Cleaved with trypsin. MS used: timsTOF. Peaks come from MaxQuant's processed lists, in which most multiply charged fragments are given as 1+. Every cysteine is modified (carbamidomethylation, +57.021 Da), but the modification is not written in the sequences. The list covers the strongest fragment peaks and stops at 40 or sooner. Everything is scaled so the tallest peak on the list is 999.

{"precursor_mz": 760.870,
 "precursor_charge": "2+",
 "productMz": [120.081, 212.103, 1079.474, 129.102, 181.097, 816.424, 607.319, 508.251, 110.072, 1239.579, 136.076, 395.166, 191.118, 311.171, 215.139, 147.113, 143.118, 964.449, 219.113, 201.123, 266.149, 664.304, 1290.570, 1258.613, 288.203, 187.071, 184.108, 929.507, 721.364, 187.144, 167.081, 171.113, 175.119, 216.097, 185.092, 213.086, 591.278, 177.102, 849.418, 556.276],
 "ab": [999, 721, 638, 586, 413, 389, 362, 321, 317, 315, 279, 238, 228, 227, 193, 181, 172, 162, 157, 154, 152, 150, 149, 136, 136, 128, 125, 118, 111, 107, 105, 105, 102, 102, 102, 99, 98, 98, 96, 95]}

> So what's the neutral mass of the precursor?
Result 1519.725 Da; calc: (m/z − 1.00728) × 2.

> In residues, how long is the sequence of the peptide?
14 residues.

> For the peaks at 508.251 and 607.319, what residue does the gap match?
The spacing comes out at 99.068. That corresponds to valine (V), residue mass 99.068.

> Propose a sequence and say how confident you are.
DAAHLVNQDDPNVL (high)

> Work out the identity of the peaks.
b10 1079.474; b6 607.319; b5 508.251; immonium H 110.072; b4 395.166; internal-PNV 311.171; b9 964.449; b12 1290.570; b2 187.071; b7 721.364; b8 849.418

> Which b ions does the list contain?
b2, b4, b5, b6, b7, b8, b9, b10 and b12.

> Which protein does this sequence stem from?
Alanine--tRNA ligase, cytoplasmic (Aars1, Q8BGQ7), residues 199 to 212.

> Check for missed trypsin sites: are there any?
Missed sites: 0.